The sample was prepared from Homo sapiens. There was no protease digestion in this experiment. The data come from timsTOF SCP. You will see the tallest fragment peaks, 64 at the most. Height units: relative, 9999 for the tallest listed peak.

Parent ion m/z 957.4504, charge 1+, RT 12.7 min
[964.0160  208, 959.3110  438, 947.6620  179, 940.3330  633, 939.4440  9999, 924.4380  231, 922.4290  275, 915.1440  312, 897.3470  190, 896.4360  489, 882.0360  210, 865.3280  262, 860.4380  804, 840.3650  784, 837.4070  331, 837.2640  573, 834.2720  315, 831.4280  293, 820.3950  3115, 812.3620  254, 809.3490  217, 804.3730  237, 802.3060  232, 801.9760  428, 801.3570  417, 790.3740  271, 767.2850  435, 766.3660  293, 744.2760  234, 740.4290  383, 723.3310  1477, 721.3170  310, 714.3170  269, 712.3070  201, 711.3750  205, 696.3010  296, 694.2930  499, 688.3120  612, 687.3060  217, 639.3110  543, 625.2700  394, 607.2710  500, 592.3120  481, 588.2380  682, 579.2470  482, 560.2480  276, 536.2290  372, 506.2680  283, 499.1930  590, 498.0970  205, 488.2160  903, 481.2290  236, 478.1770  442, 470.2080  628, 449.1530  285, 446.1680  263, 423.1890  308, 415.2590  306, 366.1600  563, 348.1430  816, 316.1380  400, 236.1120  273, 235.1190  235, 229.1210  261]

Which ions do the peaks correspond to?
y7 at 723.3310 | y8 +P at 820.3950 | b2 +HP at 235.1190 | b3 +M at 366.1600 | b6 +STA at 625.2700 | b7 +S at 712.3070 | b8 +Q at 840.3650 | b5-H2O at 536.2290 | b6-H2O at 607.2710 | b7-H2O at 694.2930 | a8 at 812.3620 | precursor-H2O at 939.4440 | int PMS at 316.1380 | int PMSTA at 488.2160

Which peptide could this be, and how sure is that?
#1 HPMSTASQV (99%)